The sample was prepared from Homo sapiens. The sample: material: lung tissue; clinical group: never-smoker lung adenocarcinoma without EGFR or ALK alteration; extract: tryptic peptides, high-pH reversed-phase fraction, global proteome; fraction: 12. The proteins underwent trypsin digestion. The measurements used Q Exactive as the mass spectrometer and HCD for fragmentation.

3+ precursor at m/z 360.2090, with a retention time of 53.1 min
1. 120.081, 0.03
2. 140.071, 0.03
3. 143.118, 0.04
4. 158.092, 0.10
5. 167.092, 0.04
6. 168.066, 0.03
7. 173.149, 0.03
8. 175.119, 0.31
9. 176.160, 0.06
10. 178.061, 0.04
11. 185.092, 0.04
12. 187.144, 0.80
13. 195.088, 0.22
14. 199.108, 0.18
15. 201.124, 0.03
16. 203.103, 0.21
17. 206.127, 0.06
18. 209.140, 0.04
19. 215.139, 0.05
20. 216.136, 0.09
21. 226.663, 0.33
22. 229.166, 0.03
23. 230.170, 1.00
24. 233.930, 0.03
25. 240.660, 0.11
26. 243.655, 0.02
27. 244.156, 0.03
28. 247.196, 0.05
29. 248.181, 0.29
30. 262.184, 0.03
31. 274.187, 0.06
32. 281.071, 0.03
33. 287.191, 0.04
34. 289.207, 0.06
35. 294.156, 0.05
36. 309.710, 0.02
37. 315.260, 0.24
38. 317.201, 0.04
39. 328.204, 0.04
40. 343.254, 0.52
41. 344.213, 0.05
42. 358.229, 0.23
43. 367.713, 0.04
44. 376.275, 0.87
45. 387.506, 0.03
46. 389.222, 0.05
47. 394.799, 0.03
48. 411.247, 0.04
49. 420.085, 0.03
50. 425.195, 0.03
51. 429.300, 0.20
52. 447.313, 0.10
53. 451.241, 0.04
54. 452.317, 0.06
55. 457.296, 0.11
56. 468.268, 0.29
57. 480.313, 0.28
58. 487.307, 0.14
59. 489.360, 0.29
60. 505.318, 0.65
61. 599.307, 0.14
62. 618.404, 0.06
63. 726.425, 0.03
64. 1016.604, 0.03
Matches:
1) [TMT6plex]-LHMGHVR (confident, 99%)
Elemental formula: C44[13C]4H80N15[15N]O10S; Backbone bonds with an ion: 6 of 6; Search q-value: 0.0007; Protein: Leucine--tRNA ligase, mitochondrial (LARS2, Q15031); Position in protein: 97-103
Labelled peaks:
158.092,y1-NH3
175.119,y1
206.127,y3^2
230.170,tag ion
240.660,b2^2
274.187,y2
294.156,internal GHV
315.260,a1
343.254,b1
411.247,y3
425.195,internal MGHV
451.241,y4-NH3
452.317,a2
468.268,y4
480.313,b2
599.307,y5